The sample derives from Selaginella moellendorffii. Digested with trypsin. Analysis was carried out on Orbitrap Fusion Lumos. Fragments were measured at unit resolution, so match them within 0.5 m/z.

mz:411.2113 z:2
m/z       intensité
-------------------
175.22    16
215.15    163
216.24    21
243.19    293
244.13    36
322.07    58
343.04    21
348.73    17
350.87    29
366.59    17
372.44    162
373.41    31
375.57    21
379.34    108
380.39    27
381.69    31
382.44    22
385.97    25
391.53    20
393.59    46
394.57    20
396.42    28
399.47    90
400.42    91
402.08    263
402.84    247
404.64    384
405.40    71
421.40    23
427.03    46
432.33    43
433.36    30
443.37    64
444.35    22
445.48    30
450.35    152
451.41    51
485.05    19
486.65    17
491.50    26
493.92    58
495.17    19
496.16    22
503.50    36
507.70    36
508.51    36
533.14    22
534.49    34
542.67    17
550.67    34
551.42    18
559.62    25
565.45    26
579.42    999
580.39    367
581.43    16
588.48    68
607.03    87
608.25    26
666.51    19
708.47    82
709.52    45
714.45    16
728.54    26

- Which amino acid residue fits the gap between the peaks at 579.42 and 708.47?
  The observed gap, 129.05, agrees with the residue mass of glutamate (E), 129.04.

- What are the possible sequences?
  LEEAGFR
Estimated confidence: near certain, 99%
Alternative assignments: nothing close

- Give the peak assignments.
  175.22 = y(1), 379.34 = y(3), 450.35 = y(4), 579.42 = y(5), 708.47 = y(6), 243.19 = b(2), 372.44 = b(3), 443.37 = b(4), 215.15 = a(2), 402.08 = p-18^2, 373.41 = b(3)+i, 380.39 = y(3)+i, 444.35 = b(4)+i, 451.41 = y(4)+i, 580.39 = y(5)+i, 709.52 = y(6)+i

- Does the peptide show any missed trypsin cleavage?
  It has none.

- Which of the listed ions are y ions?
  y1, y3, y4, y5 and y6.

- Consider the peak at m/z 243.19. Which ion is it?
  m/z 243.19 is assigned as b(2), that is, the first 2 residues (LE), charge 1+.

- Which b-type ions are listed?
  b2, b3 and b4.